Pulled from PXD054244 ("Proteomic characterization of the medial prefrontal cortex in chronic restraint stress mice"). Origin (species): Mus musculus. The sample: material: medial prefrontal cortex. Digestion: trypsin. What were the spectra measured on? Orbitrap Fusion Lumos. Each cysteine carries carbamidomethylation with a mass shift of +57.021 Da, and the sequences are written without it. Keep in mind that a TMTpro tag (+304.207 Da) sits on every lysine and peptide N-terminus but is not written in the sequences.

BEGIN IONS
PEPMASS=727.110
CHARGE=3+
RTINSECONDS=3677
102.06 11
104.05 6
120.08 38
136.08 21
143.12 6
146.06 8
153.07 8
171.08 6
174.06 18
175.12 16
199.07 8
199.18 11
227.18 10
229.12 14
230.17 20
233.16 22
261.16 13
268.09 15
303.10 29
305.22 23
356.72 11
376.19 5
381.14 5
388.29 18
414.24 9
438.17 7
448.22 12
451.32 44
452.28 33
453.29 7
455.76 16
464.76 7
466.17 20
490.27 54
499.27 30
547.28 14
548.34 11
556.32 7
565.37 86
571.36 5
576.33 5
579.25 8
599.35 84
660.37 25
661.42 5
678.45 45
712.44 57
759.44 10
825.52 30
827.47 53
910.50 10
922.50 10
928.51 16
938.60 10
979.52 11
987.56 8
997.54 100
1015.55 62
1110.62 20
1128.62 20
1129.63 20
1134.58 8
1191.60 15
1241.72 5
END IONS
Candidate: FFIDTSIILFLNK
Confidence: high
Next best: nothing close
Calculated monoisotopic mass: 2178.2950 Da
Bonds covered: 11 of 12
Source protein: Guanine nucleotide-binding protein G(o) subunit alpha (Gnao1, P18872)
Protein positions: 259-271
Stretches of unproven order: F1-F2
Fragment matches:
m/z 120.08: imm F
m/z 199.18: internal-II-CO
m/z 227.18: internal-II
m/z 229.12: internal-ID
m/z 233.16: internal-FI-CO
m/z 261.16: internal-FI
m/z 305.22: tag ion
m/z 376.19: internal-FID
m/z 451.32: y1
m/z 548.34: y2-NH3
m/z 565.37: y2
m/z 571.36: a2
m/z 599.35: b2
m/z 661.42: y3-NH3
m/z 678.45: y3
m/z 712.44: b3
m/z 825.52: y4
m/z 827.47: b4
m/z 910.50: b5-H2O
m/z 928.51: b5
m/z 938.60: y5
m/z 997.54: b6-H2O
m/z 1015.55: b6
m/z 1110.62: b7-H2O
m/z 1128.62: b7
m/z 1129.63: b7 isotope
m/z 1241.72: b8